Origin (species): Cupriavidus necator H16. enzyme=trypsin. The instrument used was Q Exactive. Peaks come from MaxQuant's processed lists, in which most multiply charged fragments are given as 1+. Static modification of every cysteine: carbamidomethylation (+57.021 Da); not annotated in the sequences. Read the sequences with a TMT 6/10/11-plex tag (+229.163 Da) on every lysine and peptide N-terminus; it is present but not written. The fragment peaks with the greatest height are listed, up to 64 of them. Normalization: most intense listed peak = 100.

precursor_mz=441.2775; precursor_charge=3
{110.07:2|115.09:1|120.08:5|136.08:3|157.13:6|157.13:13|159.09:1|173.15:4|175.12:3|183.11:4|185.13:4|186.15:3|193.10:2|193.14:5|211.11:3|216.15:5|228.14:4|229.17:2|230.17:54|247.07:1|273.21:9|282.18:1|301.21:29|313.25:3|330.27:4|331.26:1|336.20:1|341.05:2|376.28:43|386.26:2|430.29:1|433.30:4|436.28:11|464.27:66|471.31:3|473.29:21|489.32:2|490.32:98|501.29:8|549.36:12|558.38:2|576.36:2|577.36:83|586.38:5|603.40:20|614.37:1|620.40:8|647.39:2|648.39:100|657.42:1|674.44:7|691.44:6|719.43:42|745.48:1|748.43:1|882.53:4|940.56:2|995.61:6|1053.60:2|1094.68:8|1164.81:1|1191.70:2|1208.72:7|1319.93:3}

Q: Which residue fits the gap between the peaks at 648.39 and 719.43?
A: The distance between the peaks is 71.04, which fits the residue mass of alanine (A), 71.04.

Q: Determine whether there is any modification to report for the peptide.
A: No.

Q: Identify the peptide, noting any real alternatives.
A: AYLAALNK
P(correct): 0.90
Also possible: none close

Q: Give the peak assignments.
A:
376.28	y(1)
490.32	y(2)
603.40	y(3)
674.44	y(4)
745.48	y(5)
301.21	b(1)
464.27	b(2)
577.36	b(3)
648.39	b(4)
719.43	b(5)
473.29	y(2)-NH3
586.38	y(3)-NH3
657.42	y(4)-NH3
273.21	a(1)
436.28	a(2)
549.36	a(3)
620.40	a(4)
691.44	a(5)
157.13	int(LA-CO)
185.13	int(LA)
228.14	int(LN)
136.08	imm. Y
230.17	intact tag

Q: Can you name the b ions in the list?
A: b1, b2, b3, b4 and b5.

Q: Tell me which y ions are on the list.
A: y1, y2, y3, y4 and y5.